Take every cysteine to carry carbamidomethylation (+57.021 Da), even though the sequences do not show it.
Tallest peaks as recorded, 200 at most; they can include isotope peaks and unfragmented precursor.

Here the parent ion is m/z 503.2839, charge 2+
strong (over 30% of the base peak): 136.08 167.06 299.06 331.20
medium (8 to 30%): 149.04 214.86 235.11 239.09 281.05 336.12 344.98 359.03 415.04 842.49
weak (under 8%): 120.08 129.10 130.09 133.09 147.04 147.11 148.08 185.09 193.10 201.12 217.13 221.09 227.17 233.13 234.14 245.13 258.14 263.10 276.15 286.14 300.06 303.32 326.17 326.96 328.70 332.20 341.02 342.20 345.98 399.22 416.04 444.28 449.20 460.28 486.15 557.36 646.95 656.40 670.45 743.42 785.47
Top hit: YGDILLPSK
Probability correct: 99%
Theoretical neutral mass: 1004.5542 Da
Precursor mass error: -1.0 ppm
Backbone bonds with an ion: 8 of 8
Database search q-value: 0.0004
Observed mass: 1004.553 Da
Order not fixed by the main ion series: none
Assignments: immonium Y = 136.08, y3 = 331.20, b3 = 336.12, y8 = 842.49, y1 = 147.11, y5 = 557.36, y1-H2O = 129.10, a2 = 193.10, int. GDIL = 399.22, y2 = 234.14, y4 = 444.28, int. GDI = 286.14, y1-NH3 = 130.09, y3 M+1 = 332.20, b4 = 449.20, b2 = 221.09, y6 = 670.45, y7 = 785.47, int. DIL = 342.20

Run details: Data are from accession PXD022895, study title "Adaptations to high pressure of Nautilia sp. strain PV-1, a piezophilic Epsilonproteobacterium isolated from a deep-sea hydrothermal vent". Source species: Nautilia sp. PV-1. The proteins underwent trypsin digestion. The instrument was Q Exactive HF.